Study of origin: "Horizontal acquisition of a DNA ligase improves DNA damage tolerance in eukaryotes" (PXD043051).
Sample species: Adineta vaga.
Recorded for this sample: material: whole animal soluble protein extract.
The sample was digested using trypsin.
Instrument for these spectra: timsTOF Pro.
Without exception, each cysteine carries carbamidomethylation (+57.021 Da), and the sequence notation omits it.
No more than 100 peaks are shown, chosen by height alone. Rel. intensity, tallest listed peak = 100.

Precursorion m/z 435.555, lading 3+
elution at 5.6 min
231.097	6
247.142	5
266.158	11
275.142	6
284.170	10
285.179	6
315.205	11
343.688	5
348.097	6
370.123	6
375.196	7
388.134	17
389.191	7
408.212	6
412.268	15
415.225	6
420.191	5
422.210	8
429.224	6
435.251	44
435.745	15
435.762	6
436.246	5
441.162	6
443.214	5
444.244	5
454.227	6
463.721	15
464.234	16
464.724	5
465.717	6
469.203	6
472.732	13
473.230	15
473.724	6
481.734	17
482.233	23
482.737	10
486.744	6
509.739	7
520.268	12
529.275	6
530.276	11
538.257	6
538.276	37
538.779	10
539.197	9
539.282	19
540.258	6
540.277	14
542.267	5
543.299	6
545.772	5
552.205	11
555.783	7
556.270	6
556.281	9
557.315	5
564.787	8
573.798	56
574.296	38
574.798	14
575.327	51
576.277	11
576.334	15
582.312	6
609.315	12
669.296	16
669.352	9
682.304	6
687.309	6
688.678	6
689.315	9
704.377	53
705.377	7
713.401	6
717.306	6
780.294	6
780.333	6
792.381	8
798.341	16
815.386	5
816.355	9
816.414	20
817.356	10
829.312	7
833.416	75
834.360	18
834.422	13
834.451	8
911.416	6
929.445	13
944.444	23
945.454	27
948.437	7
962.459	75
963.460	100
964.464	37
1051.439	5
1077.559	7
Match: SAAIEEEYKHK
P(correct): 99%
Molecular formula: C57H89N15O20
Share of listed intensity explained: 46%
Backbone bonds with an ion: 9 of 10
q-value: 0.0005
Measured neutral mass: 1303.643 Da
Residues the ladder does not order: H10-K11
Annotation: y2 = 284.170, y5-H2O 2+ = 343.688, internal EEE-H2O = 370.123, internal EEE = 388.134, y6-H2O 2+ = 408.212, y3 = 412.268, internal YKH = 429.224, internal AIEE = 443.214, b5-H2O = 454.227, y7-H2O 2+ = 472.732, y7-NH3 2+ = 473.230, y7 2+ = 481.734, y8-H2O 2+ = 529.275, y8 2+ = 538.276, y8 2+ isotope = 538.779, y9-H2O 2+ = 564.787, y9 2+ = 573.798, y9 2+ isotope = 574.296, y9 2+ 2nd isotope = 574.798, y4 = 575.327, y4 isotope = 576.334, y10 2+ = 609.315, y5 = 704.377, y5 isotope = 705.377, y6 = 833.416, y6 isotope = 834.422, y7-H2O = 944.444, y7-H2O isotope = 945.454, y7 = 962.459